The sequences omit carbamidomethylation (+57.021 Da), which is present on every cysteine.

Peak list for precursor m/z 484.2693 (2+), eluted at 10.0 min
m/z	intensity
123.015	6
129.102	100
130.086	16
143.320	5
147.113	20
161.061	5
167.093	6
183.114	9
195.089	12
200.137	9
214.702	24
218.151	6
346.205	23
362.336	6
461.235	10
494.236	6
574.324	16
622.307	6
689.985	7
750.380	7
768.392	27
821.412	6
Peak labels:
147.113: y1
218.151: y2
346.205: y4
461.235: y5
574.324: y6
768.392: y8
200.137: b2
750.380: b8
821.412: b9
129.102: y1-H2O
130.086: y1-NH3
183.114: b2-NH3
Top hit: AKGHLDAGAK - secure
Molecular formula: C41H70N14O13; Monoisotopic mass: 966.5247 Da; Precursor mass error: -0.7 ppm; Protein's organism: Mycobacterium tuberculosis

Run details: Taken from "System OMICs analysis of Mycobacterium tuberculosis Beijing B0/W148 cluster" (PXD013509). This one is from Mycobacterium tuberculosis. Proteogenomic and multi-omics characterisation of Mycobacterium tuberculosis strain RUS_B0, a representative of the Beijing B0/W148 cluster, compared with reference strain H37Rv. Label-free proteomics of cultured cells was combined with genome and RNA-seq data to find expression differences, correct gene start sites and identify new genes; the H37Rv proteome came from a separate dataset. enzyme=trypsin. The instrument used was Q Exactive.